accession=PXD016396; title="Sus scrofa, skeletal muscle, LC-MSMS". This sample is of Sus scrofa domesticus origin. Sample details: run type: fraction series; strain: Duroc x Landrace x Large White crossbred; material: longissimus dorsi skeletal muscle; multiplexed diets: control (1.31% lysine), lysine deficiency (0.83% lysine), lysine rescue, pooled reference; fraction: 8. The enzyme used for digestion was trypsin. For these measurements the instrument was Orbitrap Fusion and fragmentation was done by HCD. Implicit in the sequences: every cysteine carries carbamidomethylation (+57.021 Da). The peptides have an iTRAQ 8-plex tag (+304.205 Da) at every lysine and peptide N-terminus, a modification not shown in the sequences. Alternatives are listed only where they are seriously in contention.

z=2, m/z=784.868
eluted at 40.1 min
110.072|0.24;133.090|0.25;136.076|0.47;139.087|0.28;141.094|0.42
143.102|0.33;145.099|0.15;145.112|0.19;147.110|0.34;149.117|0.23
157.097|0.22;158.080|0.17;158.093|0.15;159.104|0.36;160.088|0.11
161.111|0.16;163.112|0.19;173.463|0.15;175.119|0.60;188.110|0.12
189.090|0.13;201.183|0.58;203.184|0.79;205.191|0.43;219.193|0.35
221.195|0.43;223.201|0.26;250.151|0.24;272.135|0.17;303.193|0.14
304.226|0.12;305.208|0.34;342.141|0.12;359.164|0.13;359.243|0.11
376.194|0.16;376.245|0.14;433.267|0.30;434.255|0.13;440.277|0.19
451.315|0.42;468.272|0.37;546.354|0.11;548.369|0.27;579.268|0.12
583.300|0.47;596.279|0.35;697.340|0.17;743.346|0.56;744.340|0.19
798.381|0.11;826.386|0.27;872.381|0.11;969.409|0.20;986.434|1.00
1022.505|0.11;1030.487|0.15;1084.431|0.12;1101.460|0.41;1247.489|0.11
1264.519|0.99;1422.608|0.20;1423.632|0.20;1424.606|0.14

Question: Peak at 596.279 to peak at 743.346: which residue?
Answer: With a residue mass of 147.068, phenylalanine (F) matches the gap of 147.067.

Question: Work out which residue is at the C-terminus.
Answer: It is arginine (R).

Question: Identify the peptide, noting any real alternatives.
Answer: YDNEFGYSNR, probability 0.99

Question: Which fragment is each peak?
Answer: 986.43 = y8, 175.12 = y1, 743.35 = y6, 136.08 = Imm-Y, 583.30 = b2, 1101.46 = y9, 468.27 = b1, 596.28 = y5, 826.39 = b4, 969.41 = y8-NH3, 440.28 = a1, 272.14 = y2-NH3, 697.34 = b3, 376.19 = y3, 158.09 = y1-NH3, 1030.49 = b6, 359.16 = y3-NH3, 1084.43 = y9-NH3, 872.38 = y7

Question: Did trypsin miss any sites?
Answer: Missed sites: 0.

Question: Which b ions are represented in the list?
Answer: b1, b2, b3, b4 and b6.

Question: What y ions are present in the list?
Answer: y1, y3, y5, y6, y7, y8 and y9.

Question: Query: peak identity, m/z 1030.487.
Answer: The signal at m/z 1030.487 is annotated b6: the first 6 residues (YDNEFG), charge 1+.